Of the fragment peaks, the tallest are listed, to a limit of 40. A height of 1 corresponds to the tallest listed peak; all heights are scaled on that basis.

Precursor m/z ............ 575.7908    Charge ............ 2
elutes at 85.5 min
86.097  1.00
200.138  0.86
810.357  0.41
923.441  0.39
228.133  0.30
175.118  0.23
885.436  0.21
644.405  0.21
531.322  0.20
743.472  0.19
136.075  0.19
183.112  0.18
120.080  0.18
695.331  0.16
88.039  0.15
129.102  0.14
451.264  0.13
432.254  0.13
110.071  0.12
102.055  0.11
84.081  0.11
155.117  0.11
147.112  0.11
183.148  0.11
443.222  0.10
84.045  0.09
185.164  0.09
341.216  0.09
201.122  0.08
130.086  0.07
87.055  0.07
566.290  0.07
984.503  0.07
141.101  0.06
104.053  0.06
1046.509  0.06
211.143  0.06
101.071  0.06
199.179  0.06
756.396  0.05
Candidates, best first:
* NLIDEDLYR - very strong, 99%
Modifications: none
Molecular formula: C50H79N13O18
Calculated monoisotopic mass: 1149.5666 Da
Mass error: +0.4 ppm
Share of listed intensity explained: 60%
Bonds covered: 6 of 8
Protein: Desmoplakin (DSP, A0A671Y523)
Protein's organism: Sparus aurata
Order not fixed by the main ion series: N1-L2, L7-Y8
Identified fragments: 84.045 imm. E-H2O; 86.097 imm. L/I; 87.055 a1; 88.039 imm. D; 102.055 imm. E; 136.075 imm. Y; 175.118 y1; 200.138 a2; 228.133 b2; 341.216 b3; 451.264 y3; 566.290 y4; 695.331 y5; 810.357 y6; 923.441 y7

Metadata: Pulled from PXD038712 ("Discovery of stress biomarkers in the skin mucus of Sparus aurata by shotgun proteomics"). Taxon: Sparus aurata. Protease for the digest: trypsin. Instrument used: Q Exactive.